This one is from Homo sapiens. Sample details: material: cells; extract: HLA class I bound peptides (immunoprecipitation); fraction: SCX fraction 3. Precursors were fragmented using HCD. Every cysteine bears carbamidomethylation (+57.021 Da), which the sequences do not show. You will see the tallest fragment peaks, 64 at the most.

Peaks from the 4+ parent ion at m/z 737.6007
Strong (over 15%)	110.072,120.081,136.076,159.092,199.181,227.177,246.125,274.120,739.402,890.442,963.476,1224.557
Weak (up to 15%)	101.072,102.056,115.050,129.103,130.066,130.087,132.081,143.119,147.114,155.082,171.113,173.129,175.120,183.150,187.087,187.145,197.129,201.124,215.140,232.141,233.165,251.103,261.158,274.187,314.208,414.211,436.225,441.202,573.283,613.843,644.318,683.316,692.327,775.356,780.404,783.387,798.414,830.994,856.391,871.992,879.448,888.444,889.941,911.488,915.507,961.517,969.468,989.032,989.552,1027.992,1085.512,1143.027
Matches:
- LISWYDN[Deamidated]EFGYSNRVVDLMAHMASK, probability 0.98
Modified residues: deamidation on N7; Source protein: Glyceraldehyde-3-phosphate dehydrogenase (GAPDH, P04406); Protein positions: 310-334; Protein's organism: Homo sapiens; Measured neutral mass: 2946.374 Da; Stretches of unproven order: G10-D17, M22-S24
Ions assigned: [(102.056, "imm. E"), (110.072, "imm. H"), (120.081, "imm. F"), (129.103, "y1-H2O+"), (130.087, "y1-NH3+"), (136.076, "imm. Y"), (147.114, "y1+"), (159.092, "imm. W"), (173.129, "IS-CO internal"), (199.181, "a2+"), (201.124, "IS internal"), (227.177, "b2+"), (246.125, "SW-CO internal"), (251.103, "YS internal"), (274.120, "SW internal"), (314.208, "b3+"), (436.225, "y4+"), (573.283, "y5+"), (644.318, "y6+"), (775.356, "y7+"), (888.444, "y8+"), (889.941, "y16++"), (890.442, "y16++ M+1"), (963.476, "y17++"), (1027.992, "y18++"), (1085.512, "y19++"), (1143.027, "y20++"), (1224.557, "y21++")]